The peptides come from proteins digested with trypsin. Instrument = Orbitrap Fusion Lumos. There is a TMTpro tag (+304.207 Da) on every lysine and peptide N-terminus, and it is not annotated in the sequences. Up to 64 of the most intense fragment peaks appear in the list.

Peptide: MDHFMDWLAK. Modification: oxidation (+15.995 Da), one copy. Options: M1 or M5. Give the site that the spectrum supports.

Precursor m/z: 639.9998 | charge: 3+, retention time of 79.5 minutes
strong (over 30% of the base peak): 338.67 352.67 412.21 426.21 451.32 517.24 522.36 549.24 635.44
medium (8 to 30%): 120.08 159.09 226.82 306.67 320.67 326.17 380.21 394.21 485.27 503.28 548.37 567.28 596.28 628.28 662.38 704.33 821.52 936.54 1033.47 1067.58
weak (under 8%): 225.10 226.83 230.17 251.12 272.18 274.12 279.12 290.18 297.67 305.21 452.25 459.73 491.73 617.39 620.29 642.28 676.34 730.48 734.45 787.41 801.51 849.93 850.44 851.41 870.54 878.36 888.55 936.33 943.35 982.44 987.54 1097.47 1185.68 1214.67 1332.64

The site is M1: M(+15.99)DHFMDWLAK. Placement on M1 fits b(3) 2+ at 352.67, b(4) 2+ at 426.21 and b(3) at 704.33; placement on M5 does not.

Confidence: 99%
Peaks accounted for:
  451.32 y(1)
  522.36 y(2)
  635.44 y(3)
  821.52 y(4)
  936.54 y(5)
  1067.58 y(6)
  452.25 b(1)
  567.28 b(2)
  704.33 b(3)
  352.67 b(3) 2+
  851.41 b(4)
  426.21 b(4) 2+
  982.44 b(5)
  491.73 b(5) 2+
  1097.47 b(6)
  549.24 b(6) 2+
  642.28 b(7) 2+
  503.28 b(2)-CH4SO
  787.41 b(4)-CH4SO
  1033.47 b(6)-CH4SO
  1332.64 b(8)-CH4SO
  676.34 a(3)
  251.12 internal-FM-CO
  279.12 internal-FM
  120.08 imm F
  159.09 imm W
  305.21 whole tag
Further peaks fit a co-eluting peptide: QAGTPIDVVWPK/3 at m/z 640.38, with y(2) 548.37, b(4) 662.38, y(3) 734.45, b(7) 987.54, b(9) 1185.68